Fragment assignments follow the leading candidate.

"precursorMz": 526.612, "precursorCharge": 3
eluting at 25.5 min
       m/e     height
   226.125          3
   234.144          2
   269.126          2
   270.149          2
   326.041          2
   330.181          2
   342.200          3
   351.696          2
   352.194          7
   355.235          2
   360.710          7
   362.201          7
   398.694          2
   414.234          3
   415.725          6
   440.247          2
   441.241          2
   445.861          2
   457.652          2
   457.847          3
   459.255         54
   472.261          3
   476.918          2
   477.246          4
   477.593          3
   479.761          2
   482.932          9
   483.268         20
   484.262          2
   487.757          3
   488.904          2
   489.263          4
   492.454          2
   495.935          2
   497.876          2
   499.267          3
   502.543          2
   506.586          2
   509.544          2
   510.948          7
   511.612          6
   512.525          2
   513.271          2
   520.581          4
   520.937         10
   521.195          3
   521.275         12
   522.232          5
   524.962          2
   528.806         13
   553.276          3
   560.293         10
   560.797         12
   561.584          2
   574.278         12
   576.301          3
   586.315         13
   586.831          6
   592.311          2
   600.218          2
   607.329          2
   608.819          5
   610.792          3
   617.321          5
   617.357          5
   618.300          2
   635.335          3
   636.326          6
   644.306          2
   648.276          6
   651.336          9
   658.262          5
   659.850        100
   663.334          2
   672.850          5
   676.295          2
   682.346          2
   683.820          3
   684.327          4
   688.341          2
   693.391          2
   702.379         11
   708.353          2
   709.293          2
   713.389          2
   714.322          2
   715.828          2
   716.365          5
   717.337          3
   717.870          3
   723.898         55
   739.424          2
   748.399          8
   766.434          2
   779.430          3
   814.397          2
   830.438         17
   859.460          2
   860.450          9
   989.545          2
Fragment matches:
234.14,y2 +SK
362.20,y3 +Q
459.26,y4 +P
574.28,y5 +D
702.38,y6 +K
351.70,y6 2+
830.44,y7 +Q
415.73,y7 2+
472.26,y8 2+ +L
528.81,y9 2+ +L
586.32,y10 2+ +D
659.85,y11 2+ +F
723.90,y12 2+ +K
482.93,y12 3+
522.23,b4
748.40,b6 +LL
560.29,b9 2+ +QKD
608.82,b10 2+ +P
672.85,b11 2+ +Q
716.37,b12 2+ +S
441.24,y4-H2O
651.34,y11-NH3 2+
618.30,b5-NH3
520.94,parent-NH3 3+
342.20,internal DLL
521.28,parent-NH3 3+ M+1
560.80,b9 2+ M+1
Sequence: MKFDLLQKDPQSK
Match confidence: fairly high, 90%
Other contenders: nothing close
Calculated mass: 1576.8283 Da
Matched intensity: 62%
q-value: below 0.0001
Observed mass: 1576.814 Da

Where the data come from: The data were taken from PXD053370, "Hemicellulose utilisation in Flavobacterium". The biological material was derived from Flavobacterium sp. F52. Conditions of this sample: strain: DSM2064 (UW101); material: whole cells; medium: minimal A medium with glucose. Digestion protease: trypsin. The instrument was Orbitrap Fusion.